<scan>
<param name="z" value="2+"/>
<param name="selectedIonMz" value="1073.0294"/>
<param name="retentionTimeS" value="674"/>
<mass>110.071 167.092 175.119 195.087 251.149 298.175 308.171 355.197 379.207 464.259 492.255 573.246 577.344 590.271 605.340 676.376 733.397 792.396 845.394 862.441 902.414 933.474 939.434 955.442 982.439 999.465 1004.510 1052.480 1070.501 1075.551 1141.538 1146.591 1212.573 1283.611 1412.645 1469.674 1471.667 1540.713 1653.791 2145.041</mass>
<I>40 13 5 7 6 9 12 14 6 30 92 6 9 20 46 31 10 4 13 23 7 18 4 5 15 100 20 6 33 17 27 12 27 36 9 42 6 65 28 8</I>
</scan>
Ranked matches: {"[Acetyl]-AALGHLAGEAAAAPGPGTPC[Carbamidomethyl]ASR": "99%"}
Mods: acetylation on the N-terminus and carbamidomethylation on C20 | Molecular formula: C90H145N29O30S | Calculated mass: 2144.0433 Da | Precursor mass error: +0.4 ppm | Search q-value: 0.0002 | Measured neutral mass: 2144.044 Da | Order not shown by the fragments: A1-L3, P16-T18, P19-S22
Fragment ions:
- 110.071: imm(H)
- 167.092: internal-GH-CO
- 175.119: y1
- 195.087: internal-GH
- 251.149: internal-HL
- 298.175: b3
- 308.171: internal-LGH
- 355.197: b4
- 379.207: internal-ALGH
- 464.259: a5
- 492.255: b5
- 573.246: y5-NH3
- 577.344: a6
- 590.271: y5
- 605.340: b6
- 676.376: b7
- 733.397: b8
- 845.394: y8
- 862.441: b9
- 902.414: y9
- 933.474: b10
- 982.439: y10-NH3
- 999.465: y10
- 1004.510: b11
- 1070.501: y11
- 1075.551: b12
- 1141.538: y12
- 1146.591: b13
- 1212.573: y13
- 1283.611: y14
- 1412.645: y15
- 1469.674: y16
- 1540.713: y17
- 1653.791: y18
- 2145.041: parent

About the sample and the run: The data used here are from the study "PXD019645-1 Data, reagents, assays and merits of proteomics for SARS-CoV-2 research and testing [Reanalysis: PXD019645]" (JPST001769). Cell line proteomes, likely fractionated for deep coverage and in part stable isotope labelled; LC-MS/MS on Orbitrap Fusion Lumos; reprocessed with MaxQuant. The enzyme used for digestion was trypsin. Mass spectrometer used: Orbitrap Fusion Lumos.